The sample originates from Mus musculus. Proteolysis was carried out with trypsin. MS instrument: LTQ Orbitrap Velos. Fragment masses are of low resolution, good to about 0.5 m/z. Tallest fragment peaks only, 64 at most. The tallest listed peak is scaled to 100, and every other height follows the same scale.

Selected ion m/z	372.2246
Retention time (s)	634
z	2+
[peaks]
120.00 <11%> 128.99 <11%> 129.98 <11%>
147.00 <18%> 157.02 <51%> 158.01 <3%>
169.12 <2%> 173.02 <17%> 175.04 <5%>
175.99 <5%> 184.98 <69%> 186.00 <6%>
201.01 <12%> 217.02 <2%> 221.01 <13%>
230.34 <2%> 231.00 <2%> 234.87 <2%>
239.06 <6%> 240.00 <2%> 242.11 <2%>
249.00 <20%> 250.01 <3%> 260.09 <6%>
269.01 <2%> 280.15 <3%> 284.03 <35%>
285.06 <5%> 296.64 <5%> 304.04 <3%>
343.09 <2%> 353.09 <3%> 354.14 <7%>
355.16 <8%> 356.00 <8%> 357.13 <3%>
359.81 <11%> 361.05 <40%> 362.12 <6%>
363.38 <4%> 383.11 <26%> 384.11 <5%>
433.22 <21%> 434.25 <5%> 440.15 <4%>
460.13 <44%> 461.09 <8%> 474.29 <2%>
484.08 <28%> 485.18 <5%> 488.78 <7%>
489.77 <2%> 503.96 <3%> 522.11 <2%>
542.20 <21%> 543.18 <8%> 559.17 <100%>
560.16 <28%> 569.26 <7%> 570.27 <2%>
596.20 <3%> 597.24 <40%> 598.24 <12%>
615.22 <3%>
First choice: AIVVGER (strong, 95%)
Calculated monoisotopic mass: 742.4337 Da
Residues whose order the peaks leave open: A1-I2
Fragment assignments: 559.17: y5, 184.98: b2, 157.02: a2, 460.13: y4, 361.05: y3, 284.03: b3, 560.16: y5 13C, 383.11: b4, 542.20: y5-NH3, 461.09: y4 13C, 543.18: y5-NH3 13C, 355.16: a4, 569.26: b6, 362.12: y3 13C, 384.11: b4 13C, 175.04: y1, 440.15: b5, 304.04: y2, 570.27: b6 13C, 343.09: y3-H2O